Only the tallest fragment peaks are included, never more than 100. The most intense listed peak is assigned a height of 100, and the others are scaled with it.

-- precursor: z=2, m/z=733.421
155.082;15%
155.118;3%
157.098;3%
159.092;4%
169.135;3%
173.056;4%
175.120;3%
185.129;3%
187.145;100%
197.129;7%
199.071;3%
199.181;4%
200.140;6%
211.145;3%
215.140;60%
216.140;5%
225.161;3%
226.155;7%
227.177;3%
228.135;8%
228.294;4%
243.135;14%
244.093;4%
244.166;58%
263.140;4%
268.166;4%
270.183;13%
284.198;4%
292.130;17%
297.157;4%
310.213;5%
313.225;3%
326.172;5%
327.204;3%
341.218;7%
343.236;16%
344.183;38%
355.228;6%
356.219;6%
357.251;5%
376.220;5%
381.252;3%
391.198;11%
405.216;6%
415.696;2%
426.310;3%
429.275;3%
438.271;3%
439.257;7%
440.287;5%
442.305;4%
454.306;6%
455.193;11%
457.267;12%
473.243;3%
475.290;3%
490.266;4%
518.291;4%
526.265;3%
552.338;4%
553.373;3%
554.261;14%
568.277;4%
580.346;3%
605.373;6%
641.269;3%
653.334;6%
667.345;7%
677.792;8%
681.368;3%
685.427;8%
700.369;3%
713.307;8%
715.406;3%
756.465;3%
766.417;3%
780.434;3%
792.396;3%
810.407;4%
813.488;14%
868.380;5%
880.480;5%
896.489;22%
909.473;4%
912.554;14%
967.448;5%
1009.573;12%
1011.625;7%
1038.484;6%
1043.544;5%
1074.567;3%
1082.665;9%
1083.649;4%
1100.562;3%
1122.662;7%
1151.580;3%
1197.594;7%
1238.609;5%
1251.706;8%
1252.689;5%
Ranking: {"TLELLYQYVVPK": "secure"}
Modified residues: none
Molecular formula: C71H112N14O19
Calculated monoisotopic mass: 1464.8228 Da
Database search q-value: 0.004
From protein: Phosphate carrier protein, mitochondrial (733022, Q1HPL2)
Species: Bombyx mori
Observed mass: 1464.827 Da
Residues whose order the peaks leave open: T1-L2, Y6-Q7, P11-K12
Marked peaks:
187.145	a2
215.140	b2
244.166	y2
344.183	b3
896.489	y7
292.130	int YQ
343.236	y3
243.135	int LE
554.261	int YQYV
457.267	b4
1009.573	y8
455.193	int YQY
391.198	int QYV
1251.706	y10
1122.662	y9
197.129	b2-H2O
226.155	y2-H2O
439.257	b4-H2O
605.373	y5
405.216	int LYQ
356.219	int LEL
326.172	b3-H2O
199.181	int LL-CO
442.305	y4
552.338	b5-H2O
490.266	int QYVV
263.140	int YV
568.277	int LYQY
715.406	b6-H2O
429.275	a4
227.177	int LL

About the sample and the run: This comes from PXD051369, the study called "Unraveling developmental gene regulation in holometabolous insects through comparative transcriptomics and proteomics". Sample species: Bombyx mori. Conditions of this sample: material: whole animal; time: pupa, day 3 post-pupation; stage: pupa. The protein sample was treated with trypsin for digestion. For these measurements the instrument was Orbitrap Exploris 480 and fragmentation was done by HCD.